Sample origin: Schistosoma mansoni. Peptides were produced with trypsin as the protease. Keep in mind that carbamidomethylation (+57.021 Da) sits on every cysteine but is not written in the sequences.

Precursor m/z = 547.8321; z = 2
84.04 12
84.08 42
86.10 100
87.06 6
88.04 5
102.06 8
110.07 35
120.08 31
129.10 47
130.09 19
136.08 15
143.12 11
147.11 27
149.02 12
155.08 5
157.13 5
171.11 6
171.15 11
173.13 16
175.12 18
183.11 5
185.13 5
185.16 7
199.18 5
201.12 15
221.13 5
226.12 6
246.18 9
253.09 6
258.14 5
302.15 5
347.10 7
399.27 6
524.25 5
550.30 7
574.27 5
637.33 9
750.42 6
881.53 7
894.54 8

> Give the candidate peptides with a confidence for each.
SLHDALLVVK
Estimated probability: 99%
Runners-up: -

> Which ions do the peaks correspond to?
86.10 imm(L/I), 129.10 y1-H2O, 84.08 imm(K-NH3), 110.07 imm(H), 147.11 y1, 130.09 y1-NH3, 173.13 a2, 201.12 b2, 246.18 y2, 637.33 b6, 894.54 y8, 253.09 int(HD), 750.42 b7, 185.13 int(AL), 183.11 b2-H2O, 157.13 int(AL-CO), 524.25 b5, 88.04 imm(D)

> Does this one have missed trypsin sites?
No, none.